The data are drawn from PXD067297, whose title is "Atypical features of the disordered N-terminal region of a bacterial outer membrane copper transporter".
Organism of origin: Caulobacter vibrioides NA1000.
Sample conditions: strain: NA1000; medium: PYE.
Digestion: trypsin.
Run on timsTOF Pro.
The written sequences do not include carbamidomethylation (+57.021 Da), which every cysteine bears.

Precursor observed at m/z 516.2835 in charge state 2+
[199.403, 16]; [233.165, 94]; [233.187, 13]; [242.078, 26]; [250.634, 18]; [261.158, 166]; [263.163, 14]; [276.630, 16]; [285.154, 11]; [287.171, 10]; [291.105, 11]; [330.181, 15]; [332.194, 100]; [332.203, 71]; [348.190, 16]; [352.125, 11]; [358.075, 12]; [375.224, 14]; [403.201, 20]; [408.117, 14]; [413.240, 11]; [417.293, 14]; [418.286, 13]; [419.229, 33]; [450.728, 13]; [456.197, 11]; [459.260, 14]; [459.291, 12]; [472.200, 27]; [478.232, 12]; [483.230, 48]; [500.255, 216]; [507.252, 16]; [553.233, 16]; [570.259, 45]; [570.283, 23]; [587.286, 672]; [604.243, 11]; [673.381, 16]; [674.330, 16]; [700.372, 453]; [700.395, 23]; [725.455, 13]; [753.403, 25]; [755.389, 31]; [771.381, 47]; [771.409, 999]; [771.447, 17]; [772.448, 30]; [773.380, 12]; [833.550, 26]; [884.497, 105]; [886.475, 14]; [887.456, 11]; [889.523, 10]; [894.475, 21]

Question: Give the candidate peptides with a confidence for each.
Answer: FLAISPNNR, confident, 99%

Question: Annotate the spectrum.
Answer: 233.165: a2; 250.634: y4^2; 261.158: b2; 332.194: b3; 403.201: y3; 483.230: y4-NH3; 500.255: y4; 570.259: y5-NH3; 587.286: y5; 700.372: y6; 753.403: y7-H2O; 771.409: y7; 884.497: y8

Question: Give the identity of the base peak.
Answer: You are looking at y7 at m/z 771.409, which corresponds to the last 7 residues (AISPNNR), charge 1+.